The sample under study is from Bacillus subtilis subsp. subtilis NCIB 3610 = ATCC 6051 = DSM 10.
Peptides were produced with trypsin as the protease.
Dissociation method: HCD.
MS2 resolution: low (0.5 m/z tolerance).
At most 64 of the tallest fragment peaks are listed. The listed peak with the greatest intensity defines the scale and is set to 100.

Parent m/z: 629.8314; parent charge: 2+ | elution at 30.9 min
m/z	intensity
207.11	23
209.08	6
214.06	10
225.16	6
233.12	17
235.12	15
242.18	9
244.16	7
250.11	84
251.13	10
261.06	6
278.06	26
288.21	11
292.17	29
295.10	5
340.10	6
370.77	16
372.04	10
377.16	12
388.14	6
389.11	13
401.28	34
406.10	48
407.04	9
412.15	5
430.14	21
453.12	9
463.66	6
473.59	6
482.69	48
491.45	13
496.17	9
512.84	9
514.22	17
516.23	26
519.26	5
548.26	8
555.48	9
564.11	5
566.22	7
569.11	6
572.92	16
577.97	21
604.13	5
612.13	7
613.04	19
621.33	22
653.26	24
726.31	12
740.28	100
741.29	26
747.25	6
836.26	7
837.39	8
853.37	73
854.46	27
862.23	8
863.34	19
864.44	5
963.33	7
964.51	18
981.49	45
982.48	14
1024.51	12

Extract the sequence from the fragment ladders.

From precursor m/z 629.8314 and charge 2+, the neutral mass comes to 1257.648 Da.

y ions in order from the C-terminus, measured from water plus a proton (19.018):
y2 288.21: +269.19 = a gap, perhaps L/I + R
y3 401.28: +113.07 = L/I
y4 516.23: +114.95 = D
y5 653.26: +137.03 = H
y6 740.28: +87.02 = S
y7 853.37: +113.09 = L/I
y8 981.49: +128.12 = K/Q
Gap from the last y ion to MH+: 277.17 = a gap, perhaps N + Y

b series, N-terminal residue first, counted from a proton (1.007):
b2 278.06: +277.05 = a gap, perhaps N + Y
b3 406.10: +128.04 = K/Q
b4 519.26: +113.16 = L/I

Putting the steps together: {277.05}(K/Q)LSHDL{269.19}. This is not a full sequence. L is written for L/I.

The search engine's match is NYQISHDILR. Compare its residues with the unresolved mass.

The gap of 277.05 is NY, calculated 277.106.
The gap of 269.19 is LR, calculated 269.185.
The whole peptide comes to 1257.647 Da, against 1257.648 measured.

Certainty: 0.99
Fragment matches: 288.21 -> y2, 401.28 -> y3, 516.23 -> y4, 653.26 -> y5, 740.28 -> y6, 370.77 -> y6 2+, 853.37 -> y7, 981.49 -> y8, 491.45 -> y8 2+, 572.92 -> y9 2+, 278.06 -> b2, 406.10 -> b3, 519.26 -> b4, 261.06 -> b2-NH3, 388.14 -> b3-H2O, 389.11 -> b3-NH3, 726.31 -> b6-NH3, 250.11 -> a2, 407.04 -> b3 isotope, 741.29 -> y6 isotope, 854.46 -> y7 isotope, 982.48 -> y8 isotope